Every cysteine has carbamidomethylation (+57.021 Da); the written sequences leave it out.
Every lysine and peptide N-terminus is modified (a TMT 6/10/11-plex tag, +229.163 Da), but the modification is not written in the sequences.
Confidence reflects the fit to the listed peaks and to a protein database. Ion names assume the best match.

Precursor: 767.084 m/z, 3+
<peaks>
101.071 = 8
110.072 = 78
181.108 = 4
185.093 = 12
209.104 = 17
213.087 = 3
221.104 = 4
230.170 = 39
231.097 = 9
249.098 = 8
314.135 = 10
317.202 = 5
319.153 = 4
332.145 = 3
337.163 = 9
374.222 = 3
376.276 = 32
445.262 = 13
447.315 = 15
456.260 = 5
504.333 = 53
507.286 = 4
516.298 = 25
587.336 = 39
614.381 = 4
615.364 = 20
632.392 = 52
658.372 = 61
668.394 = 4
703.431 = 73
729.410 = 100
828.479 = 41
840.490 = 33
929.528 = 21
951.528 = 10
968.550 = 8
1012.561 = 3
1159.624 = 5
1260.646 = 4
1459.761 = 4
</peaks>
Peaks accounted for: 729.410 [b7], 110.072 [H immonium], 703.431 [y5], 658.372 [b6], 504.333 [y3], 632.392 [y4], 828.479 [b8], 587.336 [b5], 230.170 [cleaved tag], 840.490 [y6], 376.276 [y1], 516.298 [b4], 929.528 [b9], 615.364 [y4-NH3], 209.104 [internal HA], 447.315 [y2], 445.262 [b3], 951.528 [y7-NH3], 314.135 [internal TTE-H2O], 337.163 [internal AQH], 231.097 [internal TE], 968.550 [y7], 101.071 [Q immonium], 317.202 [b1], 1159.624 [b11], 181.108 [internal HA-CO], 614.381 [y4-H2O], 1459.761 [b14], 374.222 [b2], 1012.561 [b10-H2O], 213.087 [internal TE-H2O], 332.145 [internal TTE]
ID: SGAAAAAVTTETAQHAQGAK 99%
Modifications: only the fixed ones
Formula: C91[13C]8H165N27[15N]2O33
Cleavages seen: 17 of 19
Source protein: Ferrochelatase, mitochondrial (FECH, P22830)
Residues: 38-57
Taxon: Homo sapiens
Measured neutral mass: 2298.230 Da
Order not fixed by the main ion series: T10-E11, T12-A13

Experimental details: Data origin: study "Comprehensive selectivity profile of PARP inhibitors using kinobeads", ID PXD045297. Biological source: Homo sapiens. Conditions of this sample: material: lysate mix of HEK293, K-562, HepG2 cells and placenta; method: kinobeads pull-down, TMT labelled. The digestion used trypsin.